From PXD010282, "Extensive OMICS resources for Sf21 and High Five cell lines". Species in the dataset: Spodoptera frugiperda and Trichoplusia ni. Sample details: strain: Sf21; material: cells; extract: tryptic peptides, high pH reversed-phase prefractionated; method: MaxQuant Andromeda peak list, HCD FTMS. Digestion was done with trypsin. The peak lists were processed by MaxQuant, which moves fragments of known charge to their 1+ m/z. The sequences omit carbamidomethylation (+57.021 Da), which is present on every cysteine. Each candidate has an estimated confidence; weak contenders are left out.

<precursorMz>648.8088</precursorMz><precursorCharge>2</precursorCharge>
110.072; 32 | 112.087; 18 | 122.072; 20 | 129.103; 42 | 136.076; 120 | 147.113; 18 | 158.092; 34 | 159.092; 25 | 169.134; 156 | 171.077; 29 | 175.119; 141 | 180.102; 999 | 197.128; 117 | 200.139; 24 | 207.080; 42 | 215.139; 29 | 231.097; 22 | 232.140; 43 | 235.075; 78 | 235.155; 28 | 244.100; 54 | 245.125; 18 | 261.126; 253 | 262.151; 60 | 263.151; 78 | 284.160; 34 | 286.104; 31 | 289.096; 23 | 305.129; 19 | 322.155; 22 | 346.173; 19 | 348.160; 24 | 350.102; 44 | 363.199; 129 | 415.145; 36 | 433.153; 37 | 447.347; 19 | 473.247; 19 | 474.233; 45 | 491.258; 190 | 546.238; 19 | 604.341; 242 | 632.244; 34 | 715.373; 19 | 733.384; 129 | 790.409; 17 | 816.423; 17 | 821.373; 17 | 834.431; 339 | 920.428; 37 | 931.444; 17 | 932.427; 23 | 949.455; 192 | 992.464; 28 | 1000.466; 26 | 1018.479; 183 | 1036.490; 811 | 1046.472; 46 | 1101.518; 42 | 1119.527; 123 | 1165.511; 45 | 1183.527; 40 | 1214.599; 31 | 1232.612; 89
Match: IM[+15.9949]SDTEIQTSR 0.99
Chemical formula: C51H89N15O22S
Calculated monoisotopic mass: 1295.6027 Da
Cleavages seen: 10 of 10
Precursor neutral mass: 1295.603 Da
Residues the ladder does not order: none
Explained peaks:
175.119: y(1)
262.151: y(2)
363.199: y(3)
491.258: y(4)
604.341: y(5)
733.384: y(6)
834.431: y(7)
949.455: y(8)
1036.490: y(9)
1183.527: y(10)
261.126: b(2)
348.160: b(3)
158.092: y(1)-NH3
245.125: y(2)-NH3
346.173: y(3)-NH3
473.247: y(4)-H2O
474.233: y(4)-NH3
715.373: y(6)-H2O
816.423: y(7)-H2O
931.444: y(8)-H2O
932.427: y(8)-NH3
1018.479: y(9)-H2O
1119.527: y(10)-CH4SO
1165.511: y(10)-H2O
197.128: b(2)-CH4SO
284.160: b(3)-CH4SO
207.080: int(M[+15.9949]S-CO)
231.097: int(TE)
235.075: int(M[+15.9949]S)
350.102: int(M[+15.9949]SD)
433.153: int(SDTE)
112.087: imm R-NH3